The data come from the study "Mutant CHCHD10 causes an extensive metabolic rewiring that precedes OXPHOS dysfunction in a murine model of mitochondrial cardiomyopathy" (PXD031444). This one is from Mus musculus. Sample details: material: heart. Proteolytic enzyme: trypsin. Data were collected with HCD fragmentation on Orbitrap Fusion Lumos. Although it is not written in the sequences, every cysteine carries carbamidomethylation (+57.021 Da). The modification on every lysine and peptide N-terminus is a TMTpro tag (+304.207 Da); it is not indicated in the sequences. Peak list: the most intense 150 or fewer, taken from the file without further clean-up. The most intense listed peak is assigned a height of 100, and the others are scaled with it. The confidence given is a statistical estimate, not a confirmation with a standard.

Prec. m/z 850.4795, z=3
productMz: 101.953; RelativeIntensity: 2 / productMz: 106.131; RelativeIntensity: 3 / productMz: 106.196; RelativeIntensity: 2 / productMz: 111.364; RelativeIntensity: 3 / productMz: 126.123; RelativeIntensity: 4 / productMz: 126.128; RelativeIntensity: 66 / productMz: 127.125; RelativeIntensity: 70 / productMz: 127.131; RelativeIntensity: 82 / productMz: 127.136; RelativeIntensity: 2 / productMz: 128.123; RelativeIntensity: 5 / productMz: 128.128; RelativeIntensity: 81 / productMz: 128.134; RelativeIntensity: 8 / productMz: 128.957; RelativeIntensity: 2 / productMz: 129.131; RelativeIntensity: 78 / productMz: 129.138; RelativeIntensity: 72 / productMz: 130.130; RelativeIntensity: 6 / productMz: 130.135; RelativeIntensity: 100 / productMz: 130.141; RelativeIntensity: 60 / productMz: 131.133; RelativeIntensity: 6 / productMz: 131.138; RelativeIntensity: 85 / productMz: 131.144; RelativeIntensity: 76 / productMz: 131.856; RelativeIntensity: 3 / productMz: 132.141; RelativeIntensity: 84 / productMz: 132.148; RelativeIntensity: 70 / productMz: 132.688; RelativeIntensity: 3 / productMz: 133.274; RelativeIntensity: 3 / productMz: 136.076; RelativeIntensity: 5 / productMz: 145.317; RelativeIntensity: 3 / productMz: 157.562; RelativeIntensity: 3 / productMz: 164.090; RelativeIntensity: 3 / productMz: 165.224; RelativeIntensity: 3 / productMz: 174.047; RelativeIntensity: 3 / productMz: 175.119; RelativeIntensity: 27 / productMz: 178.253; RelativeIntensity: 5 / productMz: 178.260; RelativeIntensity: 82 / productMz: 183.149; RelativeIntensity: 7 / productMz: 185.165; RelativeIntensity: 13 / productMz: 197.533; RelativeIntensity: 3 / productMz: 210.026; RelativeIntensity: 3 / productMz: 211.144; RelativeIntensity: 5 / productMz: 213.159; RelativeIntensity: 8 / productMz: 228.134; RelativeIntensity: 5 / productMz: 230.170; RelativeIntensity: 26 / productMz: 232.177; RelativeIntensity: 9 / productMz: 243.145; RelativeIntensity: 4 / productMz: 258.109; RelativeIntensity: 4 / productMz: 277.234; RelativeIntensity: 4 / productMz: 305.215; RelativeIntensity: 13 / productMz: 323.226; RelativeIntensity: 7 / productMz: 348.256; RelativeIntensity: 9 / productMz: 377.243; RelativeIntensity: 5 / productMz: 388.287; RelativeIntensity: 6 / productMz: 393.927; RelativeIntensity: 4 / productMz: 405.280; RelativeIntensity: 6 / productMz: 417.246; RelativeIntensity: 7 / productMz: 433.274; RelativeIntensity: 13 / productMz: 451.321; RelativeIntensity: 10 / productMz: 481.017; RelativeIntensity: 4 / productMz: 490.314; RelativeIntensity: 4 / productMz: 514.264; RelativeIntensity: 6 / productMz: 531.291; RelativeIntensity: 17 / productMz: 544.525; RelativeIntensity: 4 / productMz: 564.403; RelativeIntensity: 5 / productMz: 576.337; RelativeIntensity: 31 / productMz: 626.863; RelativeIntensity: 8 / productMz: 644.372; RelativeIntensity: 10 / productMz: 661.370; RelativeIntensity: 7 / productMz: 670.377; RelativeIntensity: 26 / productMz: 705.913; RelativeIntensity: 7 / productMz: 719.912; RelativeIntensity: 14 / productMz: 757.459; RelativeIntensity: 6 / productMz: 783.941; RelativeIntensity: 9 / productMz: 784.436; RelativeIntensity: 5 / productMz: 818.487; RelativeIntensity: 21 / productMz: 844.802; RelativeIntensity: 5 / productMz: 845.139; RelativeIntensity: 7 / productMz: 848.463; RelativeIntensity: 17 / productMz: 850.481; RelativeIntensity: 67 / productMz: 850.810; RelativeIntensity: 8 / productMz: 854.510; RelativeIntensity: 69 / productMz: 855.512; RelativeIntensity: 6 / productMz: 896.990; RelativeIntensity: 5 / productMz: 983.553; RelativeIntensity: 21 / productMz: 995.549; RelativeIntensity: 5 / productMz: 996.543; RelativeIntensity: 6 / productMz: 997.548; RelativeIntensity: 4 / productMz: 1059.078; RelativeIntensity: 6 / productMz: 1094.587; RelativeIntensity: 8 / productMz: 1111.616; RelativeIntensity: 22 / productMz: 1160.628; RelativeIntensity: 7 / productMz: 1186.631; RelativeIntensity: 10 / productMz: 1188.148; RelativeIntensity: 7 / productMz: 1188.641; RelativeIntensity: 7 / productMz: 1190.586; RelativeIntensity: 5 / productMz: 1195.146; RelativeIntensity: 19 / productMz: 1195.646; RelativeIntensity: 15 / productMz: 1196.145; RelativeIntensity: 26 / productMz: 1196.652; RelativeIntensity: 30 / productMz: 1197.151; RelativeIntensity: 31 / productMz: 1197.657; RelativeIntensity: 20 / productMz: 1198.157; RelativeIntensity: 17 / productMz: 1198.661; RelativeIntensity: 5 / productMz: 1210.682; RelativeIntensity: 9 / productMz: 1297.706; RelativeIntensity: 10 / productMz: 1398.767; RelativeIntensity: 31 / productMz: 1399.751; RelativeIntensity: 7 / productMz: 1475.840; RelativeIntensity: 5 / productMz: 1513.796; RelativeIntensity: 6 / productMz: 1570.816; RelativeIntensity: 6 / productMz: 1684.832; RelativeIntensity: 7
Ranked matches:
1. QKNGDTSVQEPLLNLER	99%
Chemical formula: C97[13C]14H187N27[15N]4O36; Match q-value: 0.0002; Observed mass: 2548.417 Da; Order not shown by the fragments: K2-N3, L15-E16
Fragment assignments:
- y1, 175.119
- y3, 417.246
- y4, 531.291
- y5, 644.372
- y6, 757.459
- y7, 854.510
- y8, 983.553
- y9, 1111.616
- y10, 1210.682
- y11, 1297.706
- y12, 1398.767
- y13, 1513.796
- y14, 1570.816
- y16++, 1059.078
- b1, 433.274
- b3++, 490.314
- b5++, 576.337
- b6++, 626.863
- b7++, 670.377
- b8++, 719.912
- b9++, 783.941
- b10++, 848.463
- b11++, 896.990
- b16++, 1188.148
- y4-NH3, 514.264
- y9-NH3, 1094.587
- b7-H2O++, 661.370
- a1, 405.280
- precursor-NH3+++, 844.802
- precursor+++, 850.481
- int. PL-CO, 183.149
- int. PL, 211.144
- int. VQ, 228.134
- int. QE, 258.109
- whole tag, 305.215
- reporter, 126.123
- reporter, 126.128
- reporter, 127.125
- reporter, 127.131
- reporter, 127.136
- reporter, 128.123
- reporter, 128.128
- reporter, 128.134
- reporter, 129.131
- reporter, 129.138
- reporter, 130.130
- reporter, 130.135
- reporter, 130.141
- reporter, 131.133
- reporter, 131.138
- reporter, 131.144
- reporter, 132.141
- reporter, 132.148
- b9++ 13C, 784.436
- precursor-NH3+++ 13C, 845.139
- precursor+++ 13C, 850.810
- y7 13C, 855.512
- b16++ 13C, 1188.641